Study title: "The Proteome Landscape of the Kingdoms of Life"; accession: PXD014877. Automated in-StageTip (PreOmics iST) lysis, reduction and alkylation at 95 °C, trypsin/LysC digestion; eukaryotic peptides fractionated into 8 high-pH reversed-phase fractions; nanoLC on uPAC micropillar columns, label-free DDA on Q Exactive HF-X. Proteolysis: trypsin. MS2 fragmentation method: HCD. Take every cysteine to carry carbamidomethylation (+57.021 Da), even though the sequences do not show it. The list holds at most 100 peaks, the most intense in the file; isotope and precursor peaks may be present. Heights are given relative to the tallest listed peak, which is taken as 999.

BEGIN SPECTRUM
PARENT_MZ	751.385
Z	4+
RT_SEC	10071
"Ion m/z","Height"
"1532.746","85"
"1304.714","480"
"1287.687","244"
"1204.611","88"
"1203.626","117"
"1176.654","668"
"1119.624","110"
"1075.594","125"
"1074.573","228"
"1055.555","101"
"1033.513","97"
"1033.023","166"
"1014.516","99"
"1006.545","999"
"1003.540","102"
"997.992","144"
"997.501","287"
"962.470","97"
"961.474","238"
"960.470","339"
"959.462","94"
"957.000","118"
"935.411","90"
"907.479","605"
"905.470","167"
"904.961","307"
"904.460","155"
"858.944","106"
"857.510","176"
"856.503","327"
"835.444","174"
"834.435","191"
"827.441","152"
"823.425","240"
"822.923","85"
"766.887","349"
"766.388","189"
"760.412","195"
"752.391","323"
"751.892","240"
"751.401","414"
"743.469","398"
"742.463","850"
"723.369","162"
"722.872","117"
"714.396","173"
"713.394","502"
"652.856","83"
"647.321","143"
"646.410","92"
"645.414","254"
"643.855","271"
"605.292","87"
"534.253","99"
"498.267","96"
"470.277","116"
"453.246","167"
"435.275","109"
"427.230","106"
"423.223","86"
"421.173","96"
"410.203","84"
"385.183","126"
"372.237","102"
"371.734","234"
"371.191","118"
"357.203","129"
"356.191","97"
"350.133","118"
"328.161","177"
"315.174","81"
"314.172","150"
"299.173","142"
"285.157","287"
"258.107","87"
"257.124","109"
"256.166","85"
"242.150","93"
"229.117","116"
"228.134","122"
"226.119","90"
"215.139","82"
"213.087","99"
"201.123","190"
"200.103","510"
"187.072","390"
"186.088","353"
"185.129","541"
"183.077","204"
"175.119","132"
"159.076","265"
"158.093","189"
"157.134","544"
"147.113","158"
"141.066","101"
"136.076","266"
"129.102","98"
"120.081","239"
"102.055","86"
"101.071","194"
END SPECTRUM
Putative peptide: NAVAALSEISESHPNSNLLDLNPQNINK
Match probability: 90%
Calculated monoisotopic mass: 3001.5105 Da; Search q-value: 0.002; Termini: one end was not made by the enzyme
Matched peaks: y1 +K (147.113), y6 (713.394), y6++ (357.203), y7 +N (827.441), y9 +DL (1055.555), y27++++ (722.872), b2 +NA (186.088), b3 +V (285.157), b4 +A (356.191), b5 +A (427.230), y1-H2O (129.102), y16-NH3++ (907.479), b5-NH3 (410.203), a2 (158.093), immonium Q (101.071), immonium E (102.055), y6 13C (714.396)